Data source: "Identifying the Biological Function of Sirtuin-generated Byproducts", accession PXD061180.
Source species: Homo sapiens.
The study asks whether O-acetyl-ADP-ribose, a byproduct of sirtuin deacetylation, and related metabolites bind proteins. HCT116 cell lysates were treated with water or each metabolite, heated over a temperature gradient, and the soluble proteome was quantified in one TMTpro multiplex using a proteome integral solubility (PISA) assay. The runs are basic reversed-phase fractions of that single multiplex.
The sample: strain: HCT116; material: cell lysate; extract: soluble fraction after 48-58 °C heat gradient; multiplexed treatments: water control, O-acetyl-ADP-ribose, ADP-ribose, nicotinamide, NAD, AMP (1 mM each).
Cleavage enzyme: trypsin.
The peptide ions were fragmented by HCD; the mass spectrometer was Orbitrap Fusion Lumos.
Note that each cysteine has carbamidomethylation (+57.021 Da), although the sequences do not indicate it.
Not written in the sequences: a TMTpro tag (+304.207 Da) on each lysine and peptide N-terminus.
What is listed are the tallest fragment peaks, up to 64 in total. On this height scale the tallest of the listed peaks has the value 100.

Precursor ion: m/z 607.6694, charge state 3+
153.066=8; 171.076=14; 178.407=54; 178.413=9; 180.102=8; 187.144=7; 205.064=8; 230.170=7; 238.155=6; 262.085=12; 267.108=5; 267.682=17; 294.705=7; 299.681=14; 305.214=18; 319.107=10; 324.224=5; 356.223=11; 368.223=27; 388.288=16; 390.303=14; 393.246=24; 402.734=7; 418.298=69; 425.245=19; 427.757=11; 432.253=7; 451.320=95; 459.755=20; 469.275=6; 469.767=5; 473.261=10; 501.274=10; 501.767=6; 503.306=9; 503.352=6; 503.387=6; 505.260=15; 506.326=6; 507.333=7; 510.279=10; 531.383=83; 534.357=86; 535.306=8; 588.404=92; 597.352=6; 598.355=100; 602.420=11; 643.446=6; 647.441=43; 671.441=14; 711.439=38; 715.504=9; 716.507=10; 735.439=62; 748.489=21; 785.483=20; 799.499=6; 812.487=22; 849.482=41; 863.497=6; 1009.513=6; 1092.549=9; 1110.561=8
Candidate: LIGM[+15.9949]NCTLM[+15.9949]K
Match confidence: 0.99
Modified residues: oxidation on M4 and oxidation on M9 | Elemental formula: C65[13C]14H139N15[15N]4O22S3 | Calculated mass: 1819.9855 Da | Matched intensity: 69% | Protein match: Ribonucleoside-diphosphate reductase subunit M2 (RRM2, P31350) | Species: Homo sapiens | Measured neutral mass: 1819.986 Da
What each peak is: internal GM[+15.9949] 205.064, internal M[+15.9949]N 262.085, y2-CH4SO 2+ 267.682, y2 2+ 299.681, whole tag 305.214, internal GM[+15.9949]N 319.107, y3-CH4SO 2+ 324.224, y3 2+ 356.223, a1 390.303, b1 418.298, y1 451.320, a2 503.387, b2 531.383, y2-CH4SO 534.357, b3 588.404, y2 598.355, y3-CH4SO 647.441, b4-CH4SO 671.441, y3 711.439, b4 735.439, y4-CH4SO 748.489, b5-CH4SO 785.483, y4 812.487, b5 849.482, b6 1009.513, b7-H2O 1092.549, b7 1110.561